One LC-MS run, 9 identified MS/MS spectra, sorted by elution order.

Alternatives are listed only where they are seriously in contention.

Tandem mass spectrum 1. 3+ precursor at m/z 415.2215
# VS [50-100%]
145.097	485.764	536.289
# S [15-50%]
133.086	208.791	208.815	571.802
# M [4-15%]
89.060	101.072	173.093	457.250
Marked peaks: 101.072: Imm-Q | 145.097: a(2) | 173.093: b(2) | 457.250: y(8)(2+) | 485.764: y(9)(2+) | 536.289: y(10)(2+) | 571.802: y(11)(2+)
Ranked matches:
* TATGATANRPQR (highly likely, 90%)
PTMs: none | Formula: C49H86N20O18 | Precursor mass error: -0.2 ppm

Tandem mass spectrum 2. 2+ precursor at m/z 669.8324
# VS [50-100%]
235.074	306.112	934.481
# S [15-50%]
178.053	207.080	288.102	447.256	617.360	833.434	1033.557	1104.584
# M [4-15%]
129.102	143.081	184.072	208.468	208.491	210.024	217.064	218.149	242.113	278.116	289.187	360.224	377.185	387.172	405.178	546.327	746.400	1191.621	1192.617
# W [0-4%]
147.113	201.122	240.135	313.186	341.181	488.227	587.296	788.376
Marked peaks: 129.102: y(1)-H2O | 143.081: internal-AA | 147.113: y(1) | 201.122: y(2)-NH3 | 207.080: a(2) | 217.064: b(2)-H2O | 218.149: y(2) | 235.074: b(2) | 242.113: b(3)-CH4SO | 278.116: a(3) | 288.102: b(3)-H2O | 289.187: y(3) | 306.112: b(3) | 341.181: b(4)-CH4SO | 360.224: y(4) | 377.185: a(4) | 387.172: b(4)-H2O | 405.178: b(4) | 447.256: y(5) | 546.327: y(6) | 617.360: y(7) | 746.400: y(8) | 833.434: y(9) | 934.481: y(10) | 1033.557: y(11) | 1104.584: y(12) | 1191.621: y(13) | 1192.617: y(13) isotope
Ranked matches:
* M(+15.99)SAVTSEAVSAAAK (almost certain, 99%)
PTMs: oxidation on M1 | Formula: C54H95N15O22S | Precursor mass error: +0.4 ppm

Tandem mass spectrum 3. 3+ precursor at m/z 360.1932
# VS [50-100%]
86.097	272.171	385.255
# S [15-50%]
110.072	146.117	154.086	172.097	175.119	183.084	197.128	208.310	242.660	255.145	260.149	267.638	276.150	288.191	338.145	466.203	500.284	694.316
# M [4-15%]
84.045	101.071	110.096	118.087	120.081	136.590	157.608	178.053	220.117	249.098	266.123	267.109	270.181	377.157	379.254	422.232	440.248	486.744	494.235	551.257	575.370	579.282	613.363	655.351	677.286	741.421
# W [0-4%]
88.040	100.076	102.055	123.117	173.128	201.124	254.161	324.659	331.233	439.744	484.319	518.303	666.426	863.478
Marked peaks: 84.045: Imm-E-H2O | 86.097: Imm-L/I | 88.040: Imm-D | 101.071: Imm-Q | 102.055: Imm-E | 110.072: Imm-H | 136.590: y(2)(2+) | 175.119: y(1) | 249.098: internal-EH-H2O | 254.161: y(2)-H2O | 255.145: y(2)-NH3 | 266.123: internal-HQ | 267.109: internal-EH | 272.171: y(2) | 338.145: b(3) | 385.255: y(3) | 439.744: y(7)(2+) | 466.203: b(4) | 494.235: internal-HQLD | 500.284: y(4) | 579.282: b(5) | 613.363: y(5) | 677.286: b(6)-NH3 | 694.316: b(6) | 741.421: y(6)
Ranked matches:
* AEHQLDLPR (almost certain, 99%)
PTMs: none | Formula: C46H75N15O15 | Precursor mass error: +1.0 ppm

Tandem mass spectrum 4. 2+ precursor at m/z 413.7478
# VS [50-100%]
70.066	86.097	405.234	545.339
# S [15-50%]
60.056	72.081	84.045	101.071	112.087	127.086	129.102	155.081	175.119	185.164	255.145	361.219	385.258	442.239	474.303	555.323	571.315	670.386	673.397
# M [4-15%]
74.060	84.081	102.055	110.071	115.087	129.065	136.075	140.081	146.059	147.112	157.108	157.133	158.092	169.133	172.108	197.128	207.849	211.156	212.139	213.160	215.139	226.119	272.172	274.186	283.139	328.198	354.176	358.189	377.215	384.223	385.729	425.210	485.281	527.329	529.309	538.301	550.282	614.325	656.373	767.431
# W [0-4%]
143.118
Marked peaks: 70.066: Imm-P | 72.081: Imm-V | 84.045: Imm-E-H2O | 86.097: Imm-L/I | 102.055: Imm-E | 112.087: Imm-R-NH3 | 157.108: y(1)-H2O | 158.092: y(1)-NH3 | 175.119: y(1) | 255.145: y(2)-NH3 | 272.172: y(2) | 385.258: y(3) | 405.234: precursor-NH3(2+) | 425.210: b(4)-NH3 | 442.239: b(4) | 527.329: a(5) | 538.301: b(5)-NH3 | 555.323: b(5) | 571.315: y(5) | 670.386: y(6)
Ranked matches:
* RVGELPR (almost certain, 99%)
PTMs: none | Formula: C35H63N13O10 | Precursor mass error: -1.3 ppm
Further peaks fit a co-eluting peptide: GPQALSVR (2+, m/z 414.24): 155.081: b(2) | 274.186: y(2) | 283.139: b(3) | 354.176: b(4) | 361.219: y(3) | 474.303: y(4) | 545.339: y(5) | 673.397: y(6)

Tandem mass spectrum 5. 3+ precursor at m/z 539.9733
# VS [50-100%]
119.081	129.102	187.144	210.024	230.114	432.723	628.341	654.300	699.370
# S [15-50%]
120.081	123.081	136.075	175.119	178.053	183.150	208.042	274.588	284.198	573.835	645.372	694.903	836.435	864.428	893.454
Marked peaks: 175.119: y(1) | 230.114: b(2) | 284.198: internal-VAL | 628.341: y(6) | 645.372: y(13)(2+) | 694.903: y(14)(2+) | 699.370: y(7) | 836.435: y(8) | 893.454: y(9)
Ranked matches:
* TQVALVLGHAGPEAVR (highly likely, 90%)
PTMs: none | Formula: C71H120N22O21 | Precursor mass error: -1.1 ppm

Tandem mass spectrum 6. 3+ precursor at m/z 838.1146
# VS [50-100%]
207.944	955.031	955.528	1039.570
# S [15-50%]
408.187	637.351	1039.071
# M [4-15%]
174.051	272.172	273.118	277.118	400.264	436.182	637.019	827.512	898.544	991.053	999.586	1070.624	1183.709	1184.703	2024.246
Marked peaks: 272.172: y(2) | 273.118: b(4) | 400.264: y(3) | 408.187: a(5) | 436.182: b(5) | 827.512: y(8) | 898.544: y(9) | 955.031: y(20)(2+) | 955.528: y(20)(2+) isotope | 999.586: y(10) | 1039.071: y(22)(2+) | 1070.624: y(11) | 1183.709: y(12) | 1184.703: y(12) isotope
Ranked matches:
* ASGGYPAPGEGGTQVLATAGTGLVKPR (highly likely, 90%)
PTMs: none | Formula: C109H178N32O36 | Precursor mass error: +5.5 ppm

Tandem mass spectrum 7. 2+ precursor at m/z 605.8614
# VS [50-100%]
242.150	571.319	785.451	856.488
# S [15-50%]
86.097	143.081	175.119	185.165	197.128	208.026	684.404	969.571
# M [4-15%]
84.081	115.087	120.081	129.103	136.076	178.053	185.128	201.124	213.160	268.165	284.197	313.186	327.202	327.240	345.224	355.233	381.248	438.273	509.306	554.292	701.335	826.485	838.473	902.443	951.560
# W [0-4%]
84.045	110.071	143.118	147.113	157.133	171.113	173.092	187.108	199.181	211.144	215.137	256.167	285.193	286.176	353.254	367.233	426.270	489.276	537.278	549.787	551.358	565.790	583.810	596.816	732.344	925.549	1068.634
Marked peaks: 84.045: Imm-E-H2O | 86.097: Imm-L/I | 115.087: a(2) | 143.081: b(2) | 143.118: internal-AV-CO | 157.133: internal-LA-CO | 171.113: internal-AV | 173.092: internal-AT | 175.119: y(1) | 185.128: internal-LA | 185.165: internal-VL-CO | 197.128: internal-TL-H2O | 211.144: internal-LP | 213.160: internal-VL | 215.137: internal-TL | 242.150: b(3) | 268.165: internal-LAT-H2O | 284.197: internal-AVL | 286.176: internal-LAT | 327.240: a(4) | 345.224: y(3) | 355.233: b(4) | 426.270: b(5) | 509.306: b(6)-H2O | 554.292: y(5)-NH3 | 571.319: y(5) | 684.404: y(6) | 785.451: y(7) | 838.473: y(8)-H2O | 856.488: y(8) | 951.560: y(9)-H2O | 969.571: y(9) | 1068.634: y(10)
Ranked matches:
* AAVLATLPEGIR (almost certain, 99%)
PTMs: none | Formula: C54H95N15O16 | Precursor mass error: +0.1 ppm

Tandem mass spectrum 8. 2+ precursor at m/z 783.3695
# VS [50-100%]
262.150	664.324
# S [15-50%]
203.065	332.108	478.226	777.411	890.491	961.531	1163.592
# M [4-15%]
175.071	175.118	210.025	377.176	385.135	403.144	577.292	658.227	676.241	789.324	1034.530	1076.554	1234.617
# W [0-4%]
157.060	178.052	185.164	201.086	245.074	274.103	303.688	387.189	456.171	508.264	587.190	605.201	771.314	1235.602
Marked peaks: 175.071: a(2) | 175.118: y(1) | 201.086: internal-EA | 203.065: b(2) | 245.074: internal-DE | 262.150: y(2) | 274.103: internal-ASD | 332.108: b(3) | 377.176: y(3) | 385.135: b(4)-H2O | 387.189: internal-SDAL | 403.144: b(4) | 478.226: y(4) | 577.292: y(5) | 587.190: b(6)-H2O | 605.201: b(6) | 658.227: b(7)-H2O | 664.324: y(6) | 676.241: b(7) | 771.314: b(8)-H2O | 777.411: y(7) | 789.324: b(8) | 890.491: y(8) | 961.531: y(9) | 1076.554: y(10) | 1163.592: y(11) | 1234.617: y(12)
Ranked matches:
* SDEASDALLSVTDSR (almost certain, 99%)
PTMs: none | Formula: C62H104N18O29 | Precursor mass error: +1.8 ppm

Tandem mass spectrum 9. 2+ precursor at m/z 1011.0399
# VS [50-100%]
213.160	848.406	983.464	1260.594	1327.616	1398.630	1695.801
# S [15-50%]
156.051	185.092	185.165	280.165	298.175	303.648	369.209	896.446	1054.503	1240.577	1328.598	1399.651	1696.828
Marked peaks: 185.092: internal-PS | 185.165: a(2) | 213.160: b(2) | 280.165: internal-LPS-H2O | 298.175: internal-LPS | 369.209: internal-PSIA | 848.406: y(17)(2+) | 896.446: y(8) | 983.464: y(9) | 1054.503: y(10) | 1240.577: y(12) | 1327.616: y(13) | 1398.630: y(14) | 1695.801: y(17)
Ranked matches:
* LVLPSIASGEASASYALSER (highly likely, 90%)
PTMs: none | Formula: C88H145N23O31 | Precursor mass error: +8.7 ppm

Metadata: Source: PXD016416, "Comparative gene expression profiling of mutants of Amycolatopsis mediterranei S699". The material is from Amycolatopsis mediterranei S699. Proteome profiling compares wild type Amycolatopsis mediterranei S699 with the mutant DCO#34, which produces 24-desmethylrifamycin B, at 42 h and 96 h of growth to study how rifamycin and its analog are made. A strain that does not produce the analog serves as negative control. The sample: material: cells. enzyme=trypsin. Mass spectrometer used: Q Exactive.